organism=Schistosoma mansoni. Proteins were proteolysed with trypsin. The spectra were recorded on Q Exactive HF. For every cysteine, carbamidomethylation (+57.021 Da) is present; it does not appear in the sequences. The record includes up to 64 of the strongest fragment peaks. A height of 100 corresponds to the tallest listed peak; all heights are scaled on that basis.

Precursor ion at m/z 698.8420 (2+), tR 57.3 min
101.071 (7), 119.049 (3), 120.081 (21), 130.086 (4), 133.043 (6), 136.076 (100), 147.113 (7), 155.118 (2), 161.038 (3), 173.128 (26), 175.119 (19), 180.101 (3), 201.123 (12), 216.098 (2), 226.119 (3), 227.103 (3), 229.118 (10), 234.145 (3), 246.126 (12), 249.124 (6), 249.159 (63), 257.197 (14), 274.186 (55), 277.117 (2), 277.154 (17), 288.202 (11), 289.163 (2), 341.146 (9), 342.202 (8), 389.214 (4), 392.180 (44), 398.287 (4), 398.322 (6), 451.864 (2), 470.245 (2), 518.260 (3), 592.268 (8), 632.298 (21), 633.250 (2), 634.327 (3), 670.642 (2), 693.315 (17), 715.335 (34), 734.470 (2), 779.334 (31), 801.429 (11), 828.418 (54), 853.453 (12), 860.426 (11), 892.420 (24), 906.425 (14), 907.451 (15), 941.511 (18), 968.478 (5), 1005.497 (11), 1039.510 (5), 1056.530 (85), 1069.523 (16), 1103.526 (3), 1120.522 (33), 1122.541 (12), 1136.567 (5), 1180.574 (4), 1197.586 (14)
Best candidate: YLDLLM[Oxidation]NEDVR (99%)
Modifications: oxidation on M6; Elemental formula: C60H97N15O21S; Theoretical neutral mass: 1395.6704 Da; Mass error: -0.7 ppm; Intensity explained: 65%; From protein: Lysine--tRNA ligase (A0A3Q0KK01)
Fragment ions: immonium Y (136.076), y1 (175.119), int LD-CO (201.123), int LD (229.118), a2 (249.159), y2 (274.186), b2 (277.154), int LDL (342.202), y3 (389.214), b3 (392.180), y4 (518.260), y5 (632.298), y6-CH4SO (715.335), y6 (779.334), y7-CH4SO (828.418), y7 (892.420), y8 (1005.497), y9-CH4SO (1056.530), y9 (1120.522)